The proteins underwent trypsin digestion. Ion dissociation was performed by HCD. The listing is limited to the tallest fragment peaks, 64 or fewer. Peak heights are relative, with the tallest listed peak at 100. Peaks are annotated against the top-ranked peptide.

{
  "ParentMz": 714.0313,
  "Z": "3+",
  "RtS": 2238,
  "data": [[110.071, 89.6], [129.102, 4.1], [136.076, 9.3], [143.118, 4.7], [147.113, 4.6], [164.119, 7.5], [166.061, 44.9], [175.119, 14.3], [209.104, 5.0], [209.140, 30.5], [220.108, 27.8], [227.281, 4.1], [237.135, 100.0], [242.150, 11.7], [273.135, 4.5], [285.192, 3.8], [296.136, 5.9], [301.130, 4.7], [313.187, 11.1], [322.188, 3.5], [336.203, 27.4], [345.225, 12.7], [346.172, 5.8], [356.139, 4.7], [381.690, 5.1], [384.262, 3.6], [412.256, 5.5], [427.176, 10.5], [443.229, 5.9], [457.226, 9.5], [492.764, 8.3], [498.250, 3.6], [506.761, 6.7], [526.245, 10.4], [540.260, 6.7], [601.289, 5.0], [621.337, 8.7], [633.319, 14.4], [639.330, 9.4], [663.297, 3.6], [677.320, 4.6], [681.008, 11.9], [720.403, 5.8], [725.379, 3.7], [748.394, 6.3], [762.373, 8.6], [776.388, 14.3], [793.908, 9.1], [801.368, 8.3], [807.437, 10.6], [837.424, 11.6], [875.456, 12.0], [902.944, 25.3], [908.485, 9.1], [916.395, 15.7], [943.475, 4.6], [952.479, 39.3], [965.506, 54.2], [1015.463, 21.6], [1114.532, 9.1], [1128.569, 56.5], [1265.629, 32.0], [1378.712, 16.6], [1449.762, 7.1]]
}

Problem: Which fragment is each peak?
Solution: y1 +R (175.119), y3 +GI (345.225), y5 +FE (621.337), y6 +V (720.403), y7 +S (807.437), y8 +T (908.485), y9 +G (965.506), y10 +Y (1128.569), y11 +H (1265.629), y11++ (633.319), y12 +L (1378.712), y13 +A (1449.762), y13++ (725.379), y14++ +H (793.908), y15++ +S (837.424), y16++ +M (902.944), y17++ +V (952.479), y18+++ +H (681.008), b2 +VH (237.135), b3 +V (336.203), b6++ +MSH (346.172), b7 +A (762.373), b7++ (381.690), b8 +L (875.456), b9++ +H (506.761), y17-H2O++ (943.475), a2 (209.140), HA internal (209.104), HY-CO internal (273.135), SHA internal (296.136), HY internal (301.130), HAL internal (322.188), MSH internal (356.139), MSHA internal (427.176), immonium H (110.071), immonium Y (136.076)

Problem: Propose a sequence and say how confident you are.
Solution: VHVMSHALHYGTSVFEGIR (near certain)